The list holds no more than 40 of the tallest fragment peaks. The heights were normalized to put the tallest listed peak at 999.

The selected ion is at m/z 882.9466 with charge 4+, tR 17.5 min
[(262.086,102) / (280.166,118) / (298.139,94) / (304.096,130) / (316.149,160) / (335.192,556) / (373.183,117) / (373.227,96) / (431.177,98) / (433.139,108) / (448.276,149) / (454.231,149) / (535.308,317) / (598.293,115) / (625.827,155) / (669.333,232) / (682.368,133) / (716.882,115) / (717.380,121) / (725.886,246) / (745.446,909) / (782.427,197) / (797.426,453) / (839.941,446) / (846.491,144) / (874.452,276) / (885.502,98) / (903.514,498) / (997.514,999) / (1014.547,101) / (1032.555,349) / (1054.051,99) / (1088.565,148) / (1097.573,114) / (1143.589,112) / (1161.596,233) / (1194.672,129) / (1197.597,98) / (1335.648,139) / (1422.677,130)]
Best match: SREPQAKPQLDLSIDSLDLSC(+71.04)EEGTPLSITSK
Reliability: fairly high
Close rivals: none found
PTMs: propionamide on C21
Formula: C149H250N40O56S
Bond coverage: 20 of 31
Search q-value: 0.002
Source protein: Nuclear mitotic apparatus protein 1 (NUMA1, Q14980)
Residues: 1709-1740
Organism: Homo sapiens
Residues the ladder does not order: S1-E3, P4-Q5, P8-D11, S16-D18, P26-L27, T30-K32
Matched peaks:
[(262.086,102) SC(+71.04) internal / (280.166,118) ? / (298.139,94) DLS-H2O internal / (304.096,130) C(+71.04)E internal / (316.149,160) DLS internal / (335.192,556) y3 / (373.183,117) b3 / (373.227,96) y7(2+) / (431.177,98) DSLD internal / (433.139,108) C(+71.04)EE internal / (448.276,149) y4 / (454.231,149) PQLD internal / (535.308,317) y5 / (598.293,115) b5 / (625.827,155) b11(2+) / (669.333,232) b6 / (682.368,133) b12(2+) / (716.882,115) b13-H2O(2+) / (717.380,121) b13-H2O(2+) isotope / (725.886,246) b13(2+) / (745.446,909) y7 / (782.427,197) b14(2+) / (797.426,453) b7 / (839.941,446) b15(2+) / (846.491,144) y8 / (874.452,276) b16-H2O(2+) / (885.502,98) y9-H2O / (903.514,498) y9 / (997.514,999) b18(2+) / (1014.547,101) y10-H2O / (1032.555,349) y10 / (1054.051,99) b19(2+) / (1088.565,148) b20-H2O(2+) / (1097.573,114) b20(2+) / (1143.589,112) y11-H2O / (1161.596,233) y11 / (1194.672,129) ? / (1197.597,98) ? / (1335.648,139) y12 / (1422.677,130) y13]

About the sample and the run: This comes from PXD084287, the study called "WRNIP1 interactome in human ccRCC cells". The sample originates from Homo sapiens. Sample conditions: strain: 786-O; material: cell lysate immunoprecipitate; health: clear cell renal cell carcinoma; treatment: MG132; time: 6 h; extract: anti-WRNIP1 immunoprecipitation. The proteins underwent trypsin digestion. Acquired on Q Exactive HF with HCD.